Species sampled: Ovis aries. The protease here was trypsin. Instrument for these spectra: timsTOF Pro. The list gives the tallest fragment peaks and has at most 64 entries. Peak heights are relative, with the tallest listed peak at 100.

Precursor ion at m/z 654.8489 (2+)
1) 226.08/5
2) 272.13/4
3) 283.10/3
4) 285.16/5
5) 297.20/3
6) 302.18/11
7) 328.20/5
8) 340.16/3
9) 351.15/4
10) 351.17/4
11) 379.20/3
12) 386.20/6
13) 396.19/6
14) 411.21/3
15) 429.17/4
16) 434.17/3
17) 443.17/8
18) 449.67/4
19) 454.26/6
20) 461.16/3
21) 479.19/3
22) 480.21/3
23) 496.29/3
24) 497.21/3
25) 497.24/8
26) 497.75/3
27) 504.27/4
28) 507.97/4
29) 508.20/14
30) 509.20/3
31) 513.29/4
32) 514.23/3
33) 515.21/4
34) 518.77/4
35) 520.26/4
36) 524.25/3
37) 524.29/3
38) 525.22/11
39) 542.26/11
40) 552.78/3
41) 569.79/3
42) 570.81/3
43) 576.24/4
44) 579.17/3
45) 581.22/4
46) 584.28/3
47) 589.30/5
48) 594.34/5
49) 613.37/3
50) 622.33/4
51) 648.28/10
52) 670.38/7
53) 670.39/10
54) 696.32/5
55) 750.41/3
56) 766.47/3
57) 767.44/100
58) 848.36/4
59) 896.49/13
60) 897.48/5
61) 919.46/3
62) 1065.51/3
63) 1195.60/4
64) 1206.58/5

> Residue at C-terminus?
K, lysine.

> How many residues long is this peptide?
13 residues.

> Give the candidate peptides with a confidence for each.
{"LGNQEPGGQIAPK": "near certain"}

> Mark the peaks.
613.37 is y6 | 670.39 is y7 | 767.44 is y8 | 896.49 is y9 | 569.79 is y11 2+ | 1195.60 is y12 | 285.16 is b3 | 542.26 is b5 | 696.32 is b7 | 750.41 is y8-NH3 | 589.30 is y12-H2O 2+ | 396.19 is b4-NH3 | 524.25 is b5-H2O | 525.22 is b5-NH3 | 340.16 is int. PGGQ | 429.17 is int. GNQE

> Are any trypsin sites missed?
No site was missed.

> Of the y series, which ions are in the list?
y6, y7, y8, y9, y11 and y12.

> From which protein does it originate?
Serpin family F member 2 (SERPINF2, A0AC11CEI1), residues 116 to 128 (not unique: other genes encoding it, 1).

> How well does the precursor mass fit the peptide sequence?
Calculated m/z 654.8490 implies an error of -0.1 ppm.